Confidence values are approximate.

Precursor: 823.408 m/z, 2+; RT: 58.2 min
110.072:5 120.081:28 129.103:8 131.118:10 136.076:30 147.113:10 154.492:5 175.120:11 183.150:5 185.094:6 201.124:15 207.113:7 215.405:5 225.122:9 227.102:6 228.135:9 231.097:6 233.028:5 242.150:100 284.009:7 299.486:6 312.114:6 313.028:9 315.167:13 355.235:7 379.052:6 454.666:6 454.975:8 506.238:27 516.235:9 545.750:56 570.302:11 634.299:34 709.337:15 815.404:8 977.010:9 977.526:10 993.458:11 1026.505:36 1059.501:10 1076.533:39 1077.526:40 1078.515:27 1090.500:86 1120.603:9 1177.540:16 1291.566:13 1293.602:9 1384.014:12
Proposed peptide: LQINSPPFDQPM(ox)SR, probability 99%
Backbone bonds with an ion: 8 of 13; From protein: Cyclin-dependent kinase 17 (CDK17, Q00537); Protein positions: 161-174
Fragment assignments: imm(F) 120.081, y(1) 175.120, SP internal 185.094, b(2)-NH3 225.122, IN internal 228.135, b(2) 242.150, INS internal 315.167, b(3) 355.235, y(4) 506.238, y(9)++ 545.750, y(5)-CH4SO 570.302, y(5) 634.299, y(8) 993.458, y(9)-CH4SO 1026.505, y(9) 1090.500, y(10) 1177.540, y(11) 1291.566

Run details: Material from Homo sapiens was analysed. Digestion of the proteins employed trypsin. Precursor fragmentation: HCD.